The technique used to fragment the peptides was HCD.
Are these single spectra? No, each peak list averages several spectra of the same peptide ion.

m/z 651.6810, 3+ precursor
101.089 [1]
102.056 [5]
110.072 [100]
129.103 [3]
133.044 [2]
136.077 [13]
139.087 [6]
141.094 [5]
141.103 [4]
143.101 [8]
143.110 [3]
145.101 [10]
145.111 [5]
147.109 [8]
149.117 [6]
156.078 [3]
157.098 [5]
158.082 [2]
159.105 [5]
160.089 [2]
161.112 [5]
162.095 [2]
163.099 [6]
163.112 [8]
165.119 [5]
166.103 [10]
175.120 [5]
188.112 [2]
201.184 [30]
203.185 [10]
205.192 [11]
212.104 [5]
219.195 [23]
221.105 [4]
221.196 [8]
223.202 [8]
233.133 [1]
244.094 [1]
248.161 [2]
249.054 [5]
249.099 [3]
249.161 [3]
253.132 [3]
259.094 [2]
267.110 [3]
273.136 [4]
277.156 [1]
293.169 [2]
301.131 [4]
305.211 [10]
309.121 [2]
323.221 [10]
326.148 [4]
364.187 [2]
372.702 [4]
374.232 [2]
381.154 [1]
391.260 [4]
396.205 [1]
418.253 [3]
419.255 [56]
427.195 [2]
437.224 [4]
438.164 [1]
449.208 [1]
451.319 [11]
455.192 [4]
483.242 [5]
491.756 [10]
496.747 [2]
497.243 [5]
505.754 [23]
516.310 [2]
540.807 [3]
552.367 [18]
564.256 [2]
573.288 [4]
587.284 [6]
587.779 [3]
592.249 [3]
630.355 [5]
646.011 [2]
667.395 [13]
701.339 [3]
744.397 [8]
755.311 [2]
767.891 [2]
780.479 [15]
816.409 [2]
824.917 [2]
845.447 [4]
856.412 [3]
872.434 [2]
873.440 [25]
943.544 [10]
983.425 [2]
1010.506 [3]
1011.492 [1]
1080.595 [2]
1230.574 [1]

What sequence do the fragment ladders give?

Precursor m/z 651.6810, charge 3+, neutral mass 1952.021 Da.

y fragments, read from the C-terminus, starting with one water and one proton (19.018):
y1 451.319: +432.301 = K(+304.21)
y2 552.367: +101.048 = T
y3 667.395: +115.028 = D
y4 780.479: +113.084 = L/I
y5 943.544: +163.065 = Y
y6 1080.595: +137.051 = H
From the last y ion up to MH+: 872.43 = a gap that this step does not resolve

We read the b series from the N-terminus, starting from a proton (1.007):
b1 419.255: +418.248 = N with the terminal +304.21
b2 516.310: +97.055 = P
b3 630.355: +114.045 = N
b4 744.397: +114.042 = N
b5 873.440: +129.043 = E
b6 1010.506: +137.066 = H

The match is [+304.2054]-NPNNEHYLDTK[+304.2054] (calculated mass 1952.021 Da). The mass differences alone cannot distinguish L from I.

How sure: 99%
Annotated peaks: imm E (102.056), imm H (110.072), imm Y (136.077), int(PN) (212.104), int(NE) (244.094), int(EH-H2O) (249.099), int(YL-CO) (249.161), int(EH) (267.110), int(HY-CO) (273.136), int(YL) (277.156), int(HY) (301.131), cleaved tag (305.211), int(PNN) (326.148), int(NEH) (381.154), a1 (391.260), b1 (419.255), y1 (451.319), int(PNNE) (455.192), b6-H2O^2+ (496.747), b6-NH3^2+ (497.243), b6^2+ (505.754), b2 (516.310), y6^2+ (540.807), y2 (552.367), b7^2+ (587.284), b7^2+ M+1 (587.779), int(PNNEH) (592.249), b3 (630.355), prec-NH3^3+ (646.011), y3 (667.395), b9^2+ (701.339), b4 (744.397), int(PNNEHY) (755.311), y10^2+ (767.891), y4 (780.479), a5 (845.447), b5-NH3 (856.412), b5 (873.440), y5 (943.544), b6 (1010.506), y6 (1080.595)